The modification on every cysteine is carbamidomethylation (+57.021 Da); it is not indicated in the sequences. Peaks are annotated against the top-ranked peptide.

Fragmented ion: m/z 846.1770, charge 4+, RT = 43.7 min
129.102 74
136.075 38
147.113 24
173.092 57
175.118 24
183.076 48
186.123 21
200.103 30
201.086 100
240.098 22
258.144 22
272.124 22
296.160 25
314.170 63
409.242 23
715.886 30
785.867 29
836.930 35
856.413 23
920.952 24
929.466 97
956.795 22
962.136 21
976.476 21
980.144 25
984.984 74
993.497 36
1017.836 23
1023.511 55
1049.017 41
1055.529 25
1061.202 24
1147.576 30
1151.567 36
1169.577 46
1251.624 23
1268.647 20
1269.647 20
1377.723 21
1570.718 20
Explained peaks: 147.11 = y1, 836.93 = y13++, 929.47 = y15++, 993.50 = y16++, 962.14 = y23+++, 1023.51 = y25+++, 1061.20 = y26+++, 201.09 = b2, 314.17 = b3, 1169.58 = b10, 1268.65 = b11, 129.10 = y1-H2O, 258.14 = y2-NH3, 920.95 = y15-NH3++, 984.98 = y16-NH3++, 1049.02 = y17-NH3++, 183.08 = b2-H2O, 296.16 = b3-H2O, 409.24 = b4-H2O, 1151.57 = b10-H2O, 1251.62 = b11-NH3, 173.09 = a2, 200.10 = int(AQ), 1269.65 = b11 isotope
Top candidate: EALLAQREEEVQQGQQDLEKEREELQQK (90%)
Monoisotopic mass: 3380.6808 Da; Precursor error: -0.6 ppm; Explained intensity: 72%; Cleavages seen: 9 of 27; From protein: A-kinase anchor protein 13 (AKAP13, Q12802); Observed mass: 3380.679 Da; Stretches of unproven order: E1-A2, L4-A5, Q6-E10, G14-Q15, Q16-Q27

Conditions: The origin of the sample is Homo sapiens. For digestion, trypsin was used. The method of fragmentation was HCD.